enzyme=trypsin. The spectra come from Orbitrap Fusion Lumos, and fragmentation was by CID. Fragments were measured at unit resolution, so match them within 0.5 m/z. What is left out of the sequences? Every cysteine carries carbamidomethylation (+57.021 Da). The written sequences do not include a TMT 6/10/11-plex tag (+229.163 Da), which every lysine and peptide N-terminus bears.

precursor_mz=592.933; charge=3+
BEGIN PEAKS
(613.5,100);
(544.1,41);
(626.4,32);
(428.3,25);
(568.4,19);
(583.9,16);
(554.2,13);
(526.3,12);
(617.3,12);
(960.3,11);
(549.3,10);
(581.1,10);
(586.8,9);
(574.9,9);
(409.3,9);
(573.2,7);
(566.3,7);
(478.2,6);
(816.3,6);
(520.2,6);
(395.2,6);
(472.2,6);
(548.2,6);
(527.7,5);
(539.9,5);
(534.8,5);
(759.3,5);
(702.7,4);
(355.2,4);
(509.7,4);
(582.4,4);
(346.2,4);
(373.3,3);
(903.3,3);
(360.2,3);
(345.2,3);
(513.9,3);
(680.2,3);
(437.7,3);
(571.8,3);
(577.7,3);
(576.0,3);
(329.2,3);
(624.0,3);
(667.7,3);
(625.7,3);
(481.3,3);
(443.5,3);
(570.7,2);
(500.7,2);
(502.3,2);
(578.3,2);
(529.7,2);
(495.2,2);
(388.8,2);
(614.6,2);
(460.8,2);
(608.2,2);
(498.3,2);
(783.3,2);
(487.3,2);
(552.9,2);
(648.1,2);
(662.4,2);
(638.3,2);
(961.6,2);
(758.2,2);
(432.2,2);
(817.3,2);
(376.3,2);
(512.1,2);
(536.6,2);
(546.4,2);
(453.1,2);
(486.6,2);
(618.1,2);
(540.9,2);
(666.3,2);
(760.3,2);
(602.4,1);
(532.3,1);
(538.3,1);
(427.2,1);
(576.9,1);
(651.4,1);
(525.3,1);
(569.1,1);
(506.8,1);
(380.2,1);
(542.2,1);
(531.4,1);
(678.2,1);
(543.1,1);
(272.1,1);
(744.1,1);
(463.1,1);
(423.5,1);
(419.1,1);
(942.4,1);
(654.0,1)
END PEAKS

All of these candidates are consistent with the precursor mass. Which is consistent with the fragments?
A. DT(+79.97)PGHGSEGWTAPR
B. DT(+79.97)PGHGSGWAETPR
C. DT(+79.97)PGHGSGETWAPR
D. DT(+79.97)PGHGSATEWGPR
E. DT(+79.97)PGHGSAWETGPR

B, DT(+79.97)PGHGSGWAETPR. Matches (b and y ions) = 16 for A, 23 for B, 19 for C, 17 for D and 17 for E.

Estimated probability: 0.99
Interpreted peaks:
mz,ion
626.4,y12(2+)
428.3,b2-H3PO4
554.2,b9-H3PO4(2+)
526.3,b2
617.3,y12-H2O(2+)
960.3,y9
549.3,y10(2+)
586.8,parent-H2O(3+)
573.2,y5
816.3,y7
759.3,y6
903.3,y8
360.2,b5-H3PO4(2+)
345.2,b1
680.2,b4
502.3,y4
388.8,b6-H3PO4(2+)
460.8,b8-H3PO4(2+)
760.3,y6 iso1